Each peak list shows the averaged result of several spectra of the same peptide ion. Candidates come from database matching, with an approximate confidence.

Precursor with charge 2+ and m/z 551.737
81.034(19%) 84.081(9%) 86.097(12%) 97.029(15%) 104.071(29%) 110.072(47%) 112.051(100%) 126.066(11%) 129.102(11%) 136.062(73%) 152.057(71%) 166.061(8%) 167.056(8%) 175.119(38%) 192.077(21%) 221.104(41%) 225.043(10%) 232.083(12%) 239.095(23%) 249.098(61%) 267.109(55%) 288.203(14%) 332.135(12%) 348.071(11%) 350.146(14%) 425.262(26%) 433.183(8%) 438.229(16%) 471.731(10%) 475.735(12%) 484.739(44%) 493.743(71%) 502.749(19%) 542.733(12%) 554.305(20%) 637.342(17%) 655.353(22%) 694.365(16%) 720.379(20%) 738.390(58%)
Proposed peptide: EHT[Phospho]TEHLR
How sure: 0.80
Other candidates: EHTT[Phospho]EHLR [0.20]
These differ only in where the modification sits.
Protein match: Uncharacterized protein YqjD (yqjD, P64581)
Fragment assignments under the best match:
81.034(19%)(none) 84.081(9%)(none) 86.097(12%)(imm L/I) 97.029(15%)(none) 104.071(29%)(none) 110.072(47%)(imm H) 112.051(100%)(none) 126.066(11%)(none) 129.102(11%)(none) 136.062(73%)(none) 152.057(71%)(none) 166.061(8%)(none) 167.056(8%)(none) 175.119(38%)(y1) 192.077(21%)(none) 221.104(41%)(none) 225.043(10%)(none) 232.083(12%)(none) 239.095(23%)(none) 249.098(61%)(b2-H2O) 267.109(55%)(b2) 288.203(14%)(y2) 332.135(12%)(none) 348.071(11%)(none) 350.146(14%)(b3-H3PO4) 425.262(26%)(y3) 433.183(8%)(none) 438.229(16%)(y7-H3PO4(2+)) 471.731(10%)(none) 475.735(12%)(none) 484.739(44%)(none) 493.743(71%)(none) 502.749(19%)(precursor-H3PO4(2+)) 542.733(12%)(precursor-H2O(2+)) 554.305(20%)(y4) 637.342(17%)(y5-H2O) 655.353(22%)(y5) 694.365(16%)(none) 720.379(20%)(none) 738.390(58%)(y6-H3PO4)

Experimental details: Origin (species): Escherichia coli. How were the ions fragmented? By HCD.